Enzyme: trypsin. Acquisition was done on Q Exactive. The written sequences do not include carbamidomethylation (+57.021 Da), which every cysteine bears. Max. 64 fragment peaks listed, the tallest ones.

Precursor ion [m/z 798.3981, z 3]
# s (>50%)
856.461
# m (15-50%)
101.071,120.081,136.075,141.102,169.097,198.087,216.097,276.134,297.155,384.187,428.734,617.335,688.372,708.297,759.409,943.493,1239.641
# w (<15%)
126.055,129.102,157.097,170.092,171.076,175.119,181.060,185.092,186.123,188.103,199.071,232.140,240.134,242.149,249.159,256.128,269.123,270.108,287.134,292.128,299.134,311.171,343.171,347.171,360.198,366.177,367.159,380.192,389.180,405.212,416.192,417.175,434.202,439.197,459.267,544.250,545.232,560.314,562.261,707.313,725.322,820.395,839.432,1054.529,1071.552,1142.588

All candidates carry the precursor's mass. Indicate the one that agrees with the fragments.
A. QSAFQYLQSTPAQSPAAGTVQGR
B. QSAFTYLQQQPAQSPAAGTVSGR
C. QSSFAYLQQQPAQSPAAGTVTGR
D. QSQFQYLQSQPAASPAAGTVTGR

Which one? A, QSAFQYLQSTPAQSPAAGTVQGR. The b and y ions that match come to 19 for A, 5 for B, 3 for C and 3 for D.

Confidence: 99%
What each peak is:
| m/z | ion |
|---|---|
| 175.119 | y1 |
| 232.140 | y2 |
| 360.198 | y3 |
| 459.267 | y4 |
| 560.314 | y5 |
| 617.335 | y6 |
| 688.372 | y7 |
| 759.409 | y8 |
| 856.461 | y9 |
| 428.734 | y9²⁺ |
| 943.493 | y10 |
| 1071.552 | y11 |
| 1142.588 | y12 |
| 1239.641 | y13 |
| 216.097 | b2 |
| 287.134 | b3 |
| 434.202 | b4 |
| 562.261 | b5 |
| 725.322 | b6 |
| 343.171 | y3-NH3 |
| 839.432 | y9-NH3 |
| 1054.529 | y11-NH3 |
| 198.087 | b2-H2O |
| 199.071 | b2-NH3 |
| 269.123 | b3-H2O |
| 270.108 | b3-NH3 |
| 416.192 | b4-H2O |
| 417.175 | b4-NH3 |
| 544.250 | b5-H2O |
| 545.232 | b5-NH3 |
| 707.313 | b6-H2O |
| 708.297 | b6-NH3 |
| 820.395 | b7-H2O |
| 101.071 | a1 |
| 188.103 | a2 |
| 141.102 | int(PA-CO) |
| 157.097 | int(SP-CO) |
| 169.097 | int(PA) |
| 185.092 | int(SP) |
| 240.134 | int(PAA) |
| 242.149 | int(LQ) |
| 256.128 | int(SPA) |
| 276.134 | int(FQ) |
| 292.128 | int(QY) |
| 297.155 | int(PAQ) |
| 347.171 | int(AFQ) |
| 384.187 | int(PAQS) |
| 405.212 | int(QYL) |
| 439.197 | int(FQY) |
| 120.081 | immonium F |
| 136.075 | immonium Y |